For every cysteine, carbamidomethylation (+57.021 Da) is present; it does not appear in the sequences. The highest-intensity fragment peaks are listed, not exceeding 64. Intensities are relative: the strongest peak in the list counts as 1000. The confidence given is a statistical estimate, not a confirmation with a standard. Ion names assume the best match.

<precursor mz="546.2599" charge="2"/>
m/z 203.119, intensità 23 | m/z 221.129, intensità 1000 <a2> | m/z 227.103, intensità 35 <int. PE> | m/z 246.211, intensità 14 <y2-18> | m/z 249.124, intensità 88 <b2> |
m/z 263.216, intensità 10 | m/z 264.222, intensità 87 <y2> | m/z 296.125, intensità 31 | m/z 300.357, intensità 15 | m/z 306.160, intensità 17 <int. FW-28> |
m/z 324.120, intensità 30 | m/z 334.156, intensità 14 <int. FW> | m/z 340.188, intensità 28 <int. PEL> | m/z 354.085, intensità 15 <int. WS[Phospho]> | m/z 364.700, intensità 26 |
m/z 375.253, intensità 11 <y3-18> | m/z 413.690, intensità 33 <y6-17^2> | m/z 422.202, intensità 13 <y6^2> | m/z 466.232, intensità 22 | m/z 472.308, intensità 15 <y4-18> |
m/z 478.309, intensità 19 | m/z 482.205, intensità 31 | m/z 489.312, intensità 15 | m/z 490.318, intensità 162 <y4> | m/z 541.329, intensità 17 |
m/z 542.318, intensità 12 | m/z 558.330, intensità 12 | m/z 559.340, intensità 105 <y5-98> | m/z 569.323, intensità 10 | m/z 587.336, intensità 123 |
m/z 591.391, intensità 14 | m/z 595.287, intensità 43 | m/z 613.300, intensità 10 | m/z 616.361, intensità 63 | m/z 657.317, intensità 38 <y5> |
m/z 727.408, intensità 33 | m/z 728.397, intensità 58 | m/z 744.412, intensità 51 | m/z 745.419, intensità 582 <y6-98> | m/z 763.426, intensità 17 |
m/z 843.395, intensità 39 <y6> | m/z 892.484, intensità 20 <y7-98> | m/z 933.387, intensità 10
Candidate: TFWS[Phospho]PELK[Label:2H(4)]
Estimated probability: 99%
Modifications: phosphorylation on S4 and a SILAC label on K8 | Molecular formula: C49H67[2H]4N10O16P | Cleavages seen: 4 of 7 | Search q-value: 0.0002 | Stretches of unproven order: T1-F2, P5-E6, L7-K8

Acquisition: Organism: Homo sapiens. The study asks why CD22BBz CAR T-cells respond poorly to antigen-low leukemia, using SILAC phosphoproteomics. CD22BBz CAR Jurkat cells were co-incubated for 15 minutes with NALM6 cells expressing wild-type or low CD22. Heavy and light CAR-Jurkat cells were mixed per replicate, with label-flip in two of four replicates. Sample conditions: strain: Jurkat (CD22BBz CAR clone) co-incubated with NALM6; material: cells; time: 15 min co-incubation; extract: phosphopeptides (TiO2 and Fe-NTA enrichment); fraction: high pH fraction 6. The sample was digested using trypsin. Mass spectrometer Q Exactive HF-X, fragmentation HCD.